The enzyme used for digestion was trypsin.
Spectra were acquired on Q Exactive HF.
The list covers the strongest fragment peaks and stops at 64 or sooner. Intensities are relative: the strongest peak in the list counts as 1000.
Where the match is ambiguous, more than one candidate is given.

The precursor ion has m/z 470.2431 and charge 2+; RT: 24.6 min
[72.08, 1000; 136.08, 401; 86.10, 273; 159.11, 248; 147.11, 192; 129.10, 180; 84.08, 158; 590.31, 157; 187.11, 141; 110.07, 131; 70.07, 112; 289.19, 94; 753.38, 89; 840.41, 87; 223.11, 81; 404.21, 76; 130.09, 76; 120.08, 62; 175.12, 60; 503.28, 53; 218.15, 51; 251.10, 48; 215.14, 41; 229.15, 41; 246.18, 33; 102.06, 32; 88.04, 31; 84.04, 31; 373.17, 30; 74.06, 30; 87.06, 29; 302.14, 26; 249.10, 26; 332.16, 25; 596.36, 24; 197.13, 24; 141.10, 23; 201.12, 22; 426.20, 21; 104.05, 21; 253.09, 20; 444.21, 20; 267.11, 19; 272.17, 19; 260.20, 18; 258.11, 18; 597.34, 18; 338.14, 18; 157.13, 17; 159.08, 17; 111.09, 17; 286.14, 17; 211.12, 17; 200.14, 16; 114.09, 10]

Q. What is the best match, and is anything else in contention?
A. VSYSVDAAK, 0.99

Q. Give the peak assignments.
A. y1 147.11 | y2 218.15 | y3 289.19 | y4 404.21 | y5 503.28 | y6 590.31 | y7 753.38 | y8 840.41 | b2 187.11 | y1-H2O 129.10 | y1-NH3 130.09 | y2-H2O 200.14 | y2-NH3 201.12 | b3-H2O 332.16 | a2 159.11 | int. SY-CO 223.11 | int. SY 251.10 | int. DAA 258.11 | int. VDA 286.14 | int. SVD 302.14 | int. SVDA 373.17 | imm(V) 72.08 | imm(K-NH3) 84.08 | imm(D) 88.04 | imm(Y) 136.08